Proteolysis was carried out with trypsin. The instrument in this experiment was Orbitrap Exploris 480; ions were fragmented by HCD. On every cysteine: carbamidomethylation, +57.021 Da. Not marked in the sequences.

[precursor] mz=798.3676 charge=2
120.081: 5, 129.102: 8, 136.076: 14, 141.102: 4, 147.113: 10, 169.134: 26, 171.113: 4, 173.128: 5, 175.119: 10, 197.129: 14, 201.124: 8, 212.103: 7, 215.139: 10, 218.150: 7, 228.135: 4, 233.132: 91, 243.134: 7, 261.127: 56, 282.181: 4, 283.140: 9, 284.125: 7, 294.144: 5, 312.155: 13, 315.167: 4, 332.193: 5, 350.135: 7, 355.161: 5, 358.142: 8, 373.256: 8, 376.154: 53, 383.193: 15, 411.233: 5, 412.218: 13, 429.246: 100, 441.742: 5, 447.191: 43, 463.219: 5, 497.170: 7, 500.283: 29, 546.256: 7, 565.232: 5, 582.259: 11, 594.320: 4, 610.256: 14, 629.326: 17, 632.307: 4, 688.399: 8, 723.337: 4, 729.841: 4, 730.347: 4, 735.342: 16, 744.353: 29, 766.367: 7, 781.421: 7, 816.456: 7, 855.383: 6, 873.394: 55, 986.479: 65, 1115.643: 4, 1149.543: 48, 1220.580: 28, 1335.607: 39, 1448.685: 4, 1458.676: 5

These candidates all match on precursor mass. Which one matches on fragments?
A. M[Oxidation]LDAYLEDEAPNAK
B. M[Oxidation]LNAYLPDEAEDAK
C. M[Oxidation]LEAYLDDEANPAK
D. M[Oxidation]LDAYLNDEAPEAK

Option A: M[Oxidation]LDAYLEDEAPNAK.

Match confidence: firm
Ions assigned: 129.102: y1-H2O, 136.076: Imm-Y, 147.113: y1, 197.129: b2-CH4SO, 201.124: y2-NH3, 212.103: internal-PN, 215.139: internal-LE-CO, 218.150: y2, 233.132: a2, 243.134: internal-LE, 261.127: b2, 283.140: internal-APN, 312.155: b3-CH4SO, 315.167: y3-NH3, 332.193: y3, 350.135: internal-DAY, 358.142: b3-H2O, 376.154: b3, 383.193: b4-CH4SO, 411.233: y4-H2O, 412.218: y4-NH3, 429.246: y4, 447.191: b4, 463.219: internal-LDAY, 500.283: y5, 546.256: b5-CH4SO, 582.259: a5, 610.256: b5, 629.326: y6, 723.337: b6, 744.353: y7, 766.367: precursor-CH4SO(2+), 855.383: y8-H2O, 873.394: y8, 986.479: y9, 1149.543: y10, 1220.580: y11, 1335.607: y12, 1448.685: y13